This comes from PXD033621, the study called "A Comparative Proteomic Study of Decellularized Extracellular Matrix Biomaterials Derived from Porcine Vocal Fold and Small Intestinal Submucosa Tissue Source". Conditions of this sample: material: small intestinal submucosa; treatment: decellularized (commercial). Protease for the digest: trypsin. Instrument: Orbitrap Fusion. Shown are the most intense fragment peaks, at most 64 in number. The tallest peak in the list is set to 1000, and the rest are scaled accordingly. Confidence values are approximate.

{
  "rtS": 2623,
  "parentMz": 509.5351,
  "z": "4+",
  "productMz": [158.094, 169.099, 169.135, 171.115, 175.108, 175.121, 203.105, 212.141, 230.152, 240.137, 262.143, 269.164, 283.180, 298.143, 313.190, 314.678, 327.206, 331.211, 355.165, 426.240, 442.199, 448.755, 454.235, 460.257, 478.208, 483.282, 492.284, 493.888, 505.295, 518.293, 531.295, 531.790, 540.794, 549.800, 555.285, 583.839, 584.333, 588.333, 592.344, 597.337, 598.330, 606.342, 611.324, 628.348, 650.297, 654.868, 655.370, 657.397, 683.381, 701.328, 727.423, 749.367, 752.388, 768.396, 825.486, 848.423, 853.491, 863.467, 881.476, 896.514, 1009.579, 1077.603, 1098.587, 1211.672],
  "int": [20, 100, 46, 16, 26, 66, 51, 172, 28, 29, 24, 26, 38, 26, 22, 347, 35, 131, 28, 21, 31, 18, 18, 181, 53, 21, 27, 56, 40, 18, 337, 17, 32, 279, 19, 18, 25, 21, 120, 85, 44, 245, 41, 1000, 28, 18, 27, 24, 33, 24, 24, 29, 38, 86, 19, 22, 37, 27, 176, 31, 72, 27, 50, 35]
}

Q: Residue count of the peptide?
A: It contains 20 residues.

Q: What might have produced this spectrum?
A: TTKPTKPAASDLPVPAEGVR (prob. 0.99)

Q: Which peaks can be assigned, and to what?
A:
628.348 y6
314.678 y6^2+
531.295 y5
549.800 b11^2+
606.342 b12^2+
460.257 y4
881.476 b18^2+
212.141 int. TK-18
331.211 y3
169.099 int. PA
597.337 b12-18^2+
175.121 y1
203.105 b2
1098.587 b11
611.324 y6-17
327.206 int. TKP
1211.672 b12
540.794 b11-18^2+
442.199 int. PAASD
240.137 int. PAA
230.152 int. TK
355.165 int. PAEG
492.284 b10^2+
655.370 b13^2+ M+1
298.143 int. PAE
175.108 a2
657.397 b6
727.423 y7
313.190 b3-18
483.282 b10-18^2+
158.094 y1-17
825.486 b8
555.285 int. PAASDL
654.868 b13^2+
454.235 int. PAEGV

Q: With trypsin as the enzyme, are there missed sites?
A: None present.

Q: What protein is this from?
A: Caldesmon 1 (CALD1, A0A8D0S0Y4), residues 769 to 788 (other genes whose proteins hold it: 22).

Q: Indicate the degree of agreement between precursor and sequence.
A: Computed m/z 509.5350, giving +0.2 ppm error.